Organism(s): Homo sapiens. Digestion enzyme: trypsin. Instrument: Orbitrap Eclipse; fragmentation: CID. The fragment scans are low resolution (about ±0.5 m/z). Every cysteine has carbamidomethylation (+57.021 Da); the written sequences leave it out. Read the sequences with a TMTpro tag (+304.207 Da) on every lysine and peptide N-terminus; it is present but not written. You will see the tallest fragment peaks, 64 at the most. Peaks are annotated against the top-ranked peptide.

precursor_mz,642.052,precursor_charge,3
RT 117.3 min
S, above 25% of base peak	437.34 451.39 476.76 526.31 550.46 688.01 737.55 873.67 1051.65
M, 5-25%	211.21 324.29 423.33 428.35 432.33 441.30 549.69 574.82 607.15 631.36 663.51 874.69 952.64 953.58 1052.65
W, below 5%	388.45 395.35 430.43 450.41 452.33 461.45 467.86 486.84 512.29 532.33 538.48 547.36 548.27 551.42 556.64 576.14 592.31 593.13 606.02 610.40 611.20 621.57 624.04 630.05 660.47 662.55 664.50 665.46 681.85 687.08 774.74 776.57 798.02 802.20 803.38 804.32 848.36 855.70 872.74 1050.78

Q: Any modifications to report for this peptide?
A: No.

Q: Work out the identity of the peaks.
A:
451.39,y1
550.46,y2
663.51,y3
776.57,y4
873.67,y5
437.34,y5++
486.84,y6++
665.46,b3
952.64,b6
476.76,b6++
1051.65,b7
526.31,b7++
574.82,b8++
631.36,b9++
688.01,b10++
737.55,b11++
855.70,y5-H2O
452.33,y1 isotope
551.42,y2 isotope
664.50,y3 isotope
874.69,y5 isotope
953.58,b6 isotope
1052.65,b7 isotope

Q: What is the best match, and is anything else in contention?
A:
1. SLCSEAVPLLVK (firm, 99%)

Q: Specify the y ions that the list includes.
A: y1, y2, y3, y4, y5 and y6.

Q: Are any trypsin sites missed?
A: Zero.

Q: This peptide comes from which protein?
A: Ran-binding protein 6 (RANBP6, O60518), residues 950 to 961.